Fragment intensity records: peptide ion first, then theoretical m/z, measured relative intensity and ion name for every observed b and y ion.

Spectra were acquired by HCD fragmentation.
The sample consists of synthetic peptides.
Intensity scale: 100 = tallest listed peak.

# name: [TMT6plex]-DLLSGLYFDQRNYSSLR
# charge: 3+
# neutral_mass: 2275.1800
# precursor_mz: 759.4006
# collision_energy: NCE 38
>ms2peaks
#1 512.270; 100 "y8^2"
#2 175.119; 28 "y1"
#3 715.419; 23 "b5"
#4 828.503; 20 "b6"
#5 345.197; 19 "b1"
#6 458.281; 16 "b2"
#7 571.365; 15 "b3"
#8 739.373; 10 "y6"
#9 966.502; 8 "y16^2"
#10 1253.661; 8 "b9"
#11 991.566; 7 "b7"
#12 462.267; 6 "y4"
#13 658.397; 6 "b4"
#14 853.418; 5 "y14^2"
#15 625.330; 4 "y5"
#16 288.203; 3 "y2"
#17 375.235; 3 "y3"
#18 809.902; 3 "y13^2"
#19 909.960; 3 "y15^2"
#20 994.999; 3 "b15^2"
#21 1051.541; 3 "b16^2"
#22 769.414; 2 "b11^2"
#23 826.436; 2 "b12^2"
#24 951.483; 2 "b14^2"
#25 1023.533; 2 "y8"
#26 448.241; 1 "y7^2"
#27 569.784; 1 "y9^2"
#28 724.849; 1 "y11^2"
#29 907.967; 1 "b13^2"
#30 1138.635; 1 "b8"

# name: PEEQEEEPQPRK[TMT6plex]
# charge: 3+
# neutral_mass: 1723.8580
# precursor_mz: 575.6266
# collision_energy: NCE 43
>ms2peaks
#1 427.774; 100 "y5^2"
#2 227.103; 50 "b2"
#3 556.817; 26 "y7^2"
#4 621.338; 26 "y8^2"
#5 749.889; 26 "y10^2"
#6 492.295; 23 "y6^2"
#7 814.410; 23 "y11^2"
#8 685.367; 22 "y9^2"
#9 376.276; 19 "y1"
#10 356.145; 15 "b3"
#11 854.541; 14 "y5"
#12 315.218; 11 "y3^2"
#13 629.430; 7 "y3"
#14 484.204; 4 "b4"
#15 983.584; 3 "y6"
#16 1112.626; 2 "y7"
#17 1241.669; 2 "y8"
#18 379.248; 1 "y4^2"
#19 613.246; 1 "b5"
#20 757.488; 1 "y4"

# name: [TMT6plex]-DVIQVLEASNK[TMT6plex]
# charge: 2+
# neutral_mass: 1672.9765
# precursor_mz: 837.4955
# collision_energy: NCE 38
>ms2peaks
#1 345.197; 100 "b1"
#2 444.266; 71 "b2"
#3 685.408; 64 "b4"
#4 557.350; 46 "b3"
#5 376.276; 26 "y1"
#6 784.477; 26 "b5"
#7 648.388; 24 "y4"
#8 577.351; 19 "y3"
#9 890.514; 18 "y6"
#10 490.319; 15 "y2"
#11 777.430; 14 "y5"
#12 897.561; 11 "b6"
#13 1026.603; 9 "b7"
#14 989.583; 8 "y7"
#15 1117.641; 6 "y8"
#16 1230.725; 4 "y9"
#17 1097.640; 3 "b8"
#18 1184.672; 2 "b9"
#19 1329.794; 2 "y10"

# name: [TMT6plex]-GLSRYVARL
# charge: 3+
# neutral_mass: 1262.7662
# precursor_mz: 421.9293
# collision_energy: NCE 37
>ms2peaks
#1 400.276; 100 "b2"
#2 322.208; 89 "b4^2"
#3 359.240; 73 "y3"
#4 458.309; 70 "y4"
#5 287.192; 60 "b1"
#6 488.793; 55 "b7^2"
#7 621.372; 52 "y5"
#8 487.308; 48 "b3"
#9 453.274; 46 "b6^2"
#10 403.740; 36 "b5^2"
#11 489.298; 36 "y8^2"
#12 432.756; 17 "y7^2"
#13 132.102; 16 "y1"
#14 288.203; 13 "y2"
#15 389.240; 5 "y6^2"
#16 311.190; 2 "y5^2"
#17 905.541; 2 "b6"
#18 229.658; 1 "y4^2"
#19 806.472; 1 "b5"